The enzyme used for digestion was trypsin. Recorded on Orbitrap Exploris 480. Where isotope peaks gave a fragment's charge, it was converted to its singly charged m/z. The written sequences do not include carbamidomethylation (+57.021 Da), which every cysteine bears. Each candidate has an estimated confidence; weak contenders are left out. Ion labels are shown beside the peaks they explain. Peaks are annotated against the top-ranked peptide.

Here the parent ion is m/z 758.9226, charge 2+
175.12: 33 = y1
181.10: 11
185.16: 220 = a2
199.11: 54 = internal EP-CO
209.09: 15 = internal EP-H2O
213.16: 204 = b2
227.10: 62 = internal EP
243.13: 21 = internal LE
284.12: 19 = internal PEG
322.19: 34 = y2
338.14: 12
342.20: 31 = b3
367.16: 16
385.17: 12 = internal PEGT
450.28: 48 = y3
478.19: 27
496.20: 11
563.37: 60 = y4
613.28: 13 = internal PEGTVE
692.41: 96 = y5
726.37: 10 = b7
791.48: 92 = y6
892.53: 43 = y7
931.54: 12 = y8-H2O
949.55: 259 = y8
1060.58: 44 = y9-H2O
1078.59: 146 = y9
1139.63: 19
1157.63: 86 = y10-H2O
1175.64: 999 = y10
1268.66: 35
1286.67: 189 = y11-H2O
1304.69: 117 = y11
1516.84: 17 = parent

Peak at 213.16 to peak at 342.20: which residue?
The residue matching the gap of 129.04 is glutamate (E), residue mass 129.04.

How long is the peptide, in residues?
The peptide has 13 residues.

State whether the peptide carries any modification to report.
Modifications to report: none.

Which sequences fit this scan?
VLEPEGTVEIKFR [high, 99%]

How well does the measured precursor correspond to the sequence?
The calculated m/z comes out at 758.9221, for an error of +0.6 ppm.

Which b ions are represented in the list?
b2, b3 and b7.

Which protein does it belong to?
Acetyl-CoA carboxylase 1 (ACACA, Q13085), residues 2117 to 2129 (shared; other genes: 1).

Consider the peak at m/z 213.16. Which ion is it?
Identity of m/z 213.16: b2 - the first 2 residues (VL), charge 1+.